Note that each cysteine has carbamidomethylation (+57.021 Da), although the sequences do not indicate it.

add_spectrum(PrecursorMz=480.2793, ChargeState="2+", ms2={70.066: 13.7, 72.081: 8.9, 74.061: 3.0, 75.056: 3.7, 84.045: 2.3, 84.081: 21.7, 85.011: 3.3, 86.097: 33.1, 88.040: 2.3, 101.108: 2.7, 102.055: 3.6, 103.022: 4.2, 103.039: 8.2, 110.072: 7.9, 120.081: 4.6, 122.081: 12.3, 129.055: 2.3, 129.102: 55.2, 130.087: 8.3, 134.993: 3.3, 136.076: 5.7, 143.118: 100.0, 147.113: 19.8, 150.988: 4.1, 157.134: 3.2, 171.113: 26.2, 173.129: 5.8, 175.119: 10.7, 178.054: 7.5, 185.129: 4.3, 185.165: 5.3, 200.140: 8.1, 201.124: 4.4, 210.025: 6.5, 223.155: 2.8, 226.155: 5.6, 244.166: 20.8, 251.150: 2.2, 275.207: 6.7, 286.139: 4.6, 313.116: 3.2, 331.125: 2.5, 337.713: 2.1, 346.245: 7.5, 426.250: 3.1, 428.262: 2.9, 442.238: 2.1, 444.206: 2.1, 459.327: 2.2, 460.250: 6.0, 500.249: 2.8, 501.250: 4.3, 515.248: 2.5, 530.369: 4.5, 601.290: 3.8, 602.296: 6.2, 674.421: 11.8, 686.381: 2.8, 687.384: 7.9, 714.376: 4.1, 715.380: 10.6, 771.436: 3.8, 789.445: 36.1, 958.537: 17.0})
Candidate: GIDGSALAKK
Assignment confidence: 0.99
Modified residues: none | Formula: C41H74N12O14 | Monoisotopic mass: 958.5447 Da | Mass error: -0.7 ppm | Matched intensity: 60% | Bond coverage: 7 of 9 | Protein match: Alanine--tRNA ligase, mitochondrial (ALA1, P40825) | Protein positions: 931-940 | Organism: Saccharomyces cerevisiae | Precursor neutral mass: 958.544 Da | Residues whose order the peaks leave open: G1-I2, G4-S5
Peak labels:
immonium K-NH3: 84.081
immonium L/I: 86.097
immonium D: 88.040
immonium K: 101.108
y1-H2O+: 129.102
y1-NH3+: 130.087
a2+: 143.118
y1+: 147.113
internal AL-CO: 157.134
b2+: 171.113
internal AL: 185.129
internal AK: 200.140
y2+: 275.207
b3+: 286.139
internal DGSA: 331.125
y7++: 337.713
y3+: 346.245
y4+: 459.327
y5+: 530.369
y7+: 674.421
y8-H2O+: 771.436
y8+: 789.445

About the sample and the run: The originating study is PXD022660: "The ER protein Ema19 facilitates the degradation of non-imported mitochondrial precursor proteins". Species in the dataset: Chlamydomonas reinhardtii and Saccharomyces cerevisiae. The sample: material: cell lysate; medium: full medium with 2% glucose; extract: GFP-Trap co-immunoprecipitation, on-bead tryptic digest. For digestion, trypsin was used. Spectra from Q Exactive HF. Multiply charged fragments may be listed at their singly charged m/z, since the data were charge-deconvoluted.